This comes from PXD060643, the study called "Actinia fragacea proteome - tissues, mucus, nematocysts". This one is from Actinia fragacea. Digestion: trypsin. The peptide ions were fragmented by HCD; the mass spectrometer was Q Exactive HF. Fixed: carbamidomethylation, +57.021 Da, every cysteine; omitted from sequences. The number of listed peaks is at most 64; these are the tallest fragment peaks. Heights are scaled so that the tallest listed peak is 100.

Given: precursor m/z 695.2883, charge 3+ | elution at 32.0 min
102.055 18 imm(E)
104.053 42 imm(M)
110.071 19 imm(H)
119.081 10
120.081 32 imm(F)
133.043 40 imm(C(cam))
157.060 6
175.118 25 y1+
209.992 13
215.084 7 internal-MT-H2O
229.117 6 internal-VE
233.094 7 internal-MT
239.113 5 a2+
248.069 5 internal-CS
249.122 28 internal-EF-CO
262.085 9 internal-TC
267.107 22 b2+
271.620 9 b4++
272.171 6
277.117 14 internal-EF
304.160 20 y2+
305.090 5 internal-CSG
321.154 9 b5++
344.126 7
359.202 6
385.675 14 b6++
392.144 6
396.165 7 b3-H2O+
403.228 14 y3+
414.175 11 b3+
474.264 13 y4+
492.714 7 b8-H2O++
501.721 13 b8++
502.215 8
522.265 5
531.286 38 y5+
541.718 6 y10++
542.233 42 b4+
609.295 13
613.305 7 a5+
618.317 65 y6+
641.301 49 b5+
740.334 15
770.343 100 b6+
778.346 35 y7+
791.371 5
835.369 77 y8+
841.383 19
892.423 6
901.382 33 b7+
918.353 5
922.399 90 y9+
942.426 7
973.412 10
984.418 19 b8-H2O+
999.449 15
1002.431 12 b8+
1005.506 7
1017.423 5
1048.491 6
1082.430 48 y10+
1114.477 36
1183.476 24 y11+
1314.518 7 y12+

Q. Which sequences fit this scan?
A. HEFQVEMTCSGCSGAVER (prob. 0.99)

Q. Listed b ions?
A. b2, b3, b4, b5, b6, b7 and b8.

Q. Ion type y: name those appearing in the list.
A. y1, y2, y3, y4, y5, y6, y7, y8, y9, y10, y11 and y12.

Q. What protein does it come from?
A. Copper transport protein ATOX1 (LOC116308773, A0A6P8J5W7, Actinia tenebrosa), residues 5 to 22.